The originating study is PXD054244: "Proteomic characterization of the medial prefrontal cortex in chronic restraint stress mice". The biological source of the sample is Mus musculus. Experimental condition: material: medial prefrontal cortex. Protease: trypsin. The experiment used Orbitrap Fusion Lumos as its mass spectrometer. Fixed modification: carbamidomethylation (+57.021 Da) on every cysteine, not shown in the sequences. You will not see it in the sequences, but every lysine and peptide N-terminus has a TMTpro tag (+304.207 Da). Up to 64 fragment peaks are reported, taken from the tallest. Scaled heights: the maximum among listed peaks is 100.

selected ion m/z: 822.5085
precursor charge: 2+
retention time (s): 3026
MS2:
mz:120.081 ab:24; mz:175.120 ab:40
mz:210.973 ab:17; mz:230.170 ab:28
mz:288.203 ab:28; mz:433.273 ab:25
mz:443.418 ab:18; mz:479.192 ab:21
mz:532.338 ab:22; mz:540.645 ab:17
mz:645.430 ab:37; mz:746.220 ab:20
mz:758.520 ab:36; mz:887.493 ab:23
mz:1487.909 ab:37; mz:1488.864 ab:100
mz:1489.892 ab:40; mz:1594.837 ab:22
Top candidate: QVLIVQELEIR [almost certain]
Modifications: only the fixed ones
Monoisotopic mass: 1642.9942 Da
Precursor error: +5.0 ppm
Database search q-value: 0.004
Observed mass: 1643.002 Da
Marked peaks: 175.120: y1 | 288.203: y2 | 433.273: b1 | 532.338: b2 | 645.430: b3 | 758.520: b4